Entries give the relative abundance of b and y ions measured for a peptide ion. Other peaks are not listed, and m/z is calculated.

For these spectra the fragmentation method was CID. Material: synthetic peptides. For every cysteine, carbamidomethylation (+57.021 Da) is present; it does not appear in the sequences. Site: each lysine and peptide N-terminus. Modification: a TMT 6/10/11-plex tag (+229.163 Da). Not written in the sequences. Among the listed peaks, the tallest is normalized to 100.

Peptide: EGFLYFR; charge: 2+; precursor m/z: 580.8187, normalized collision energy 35
175.119 11% "y1+"
322.187 6% "y2+"
359.213 21% "b1+"
416.234 6% "b2+"
485.251 8% "y3+"
563.303 31% "b3+"
598.335 7% "y4+"
676.387 69% "b4+"
745.403 6% "y5+"
802.425 45% "y6+"
839.450 100% "b5+"
986.518 40% "b6+"

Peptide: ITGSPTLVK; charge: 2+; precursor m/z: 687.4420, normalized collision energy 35
343.254 41% "b1+"
376.276 57% "y1+"
393.768 2% "y5++"
444.302 19% "b2+"
475.344 29% "y2+"
501.323 18% "b3+"
588.428 77% "y3+"
786.529 100% "y5+"
873.561 17% "y6+"
899.540 27% "b7+"
930.582 39% "y7+"
998.608 38% "b8+"
1031.630 84% "y8+"

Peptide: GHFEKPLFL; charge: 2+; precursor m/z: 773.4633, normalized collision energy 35
279.170 2% "y2+"
287.192 6% "b1+"
424.251 15% "b2+"
489.307 6% "y4+"
529.313 75% "b5++"
571.319 15% "b3+"
577.840 11% "b6++"
630.371 6% "y8++"
634.382 100% "b7++"
700.362 37% "b4+"
707.916 77% "b8++"
846.565 33% "y5+"
975.608 14% "y6+"
1057.620 17% "b5+"
1122.676 18% "y7+"
1259.735 9% "y8+"

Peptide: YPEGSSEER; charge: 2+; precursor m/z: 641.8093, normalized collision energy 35
304.162 39% "y2+"
393.234 51% "b1+"
445.696 1% "y8++"
490.286 2% "b2+"
520.236 1% "y4+"
607.268 1% "y5+"
619.329 27% "b3+"
664.290 28% "y6+"
676.350 5% "b4+"
763.382 8% "b5+"
793.332 2% "y7+"
850.414 8% "b6+"
890.385 100% "y8+"
979.457 50% "b7+"
1108.500 18% "b8+"

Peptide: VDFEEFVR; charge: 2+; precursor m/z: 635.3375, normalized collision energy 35
274.187 3% "y2+"
329.239 14% "b1+"
421.256 47% "y3+"
444.266 100% "b2+"
550.298 54% "y4+"
591.334 15% "b3+"
679.341 6% "y5+"
720.377 57% "b4+"
826.409 97% "y6+"
849.419 90% "b5+"
941.436 34% "y7+"
996.488 54% "b6+"
1095.556 30% "b7+"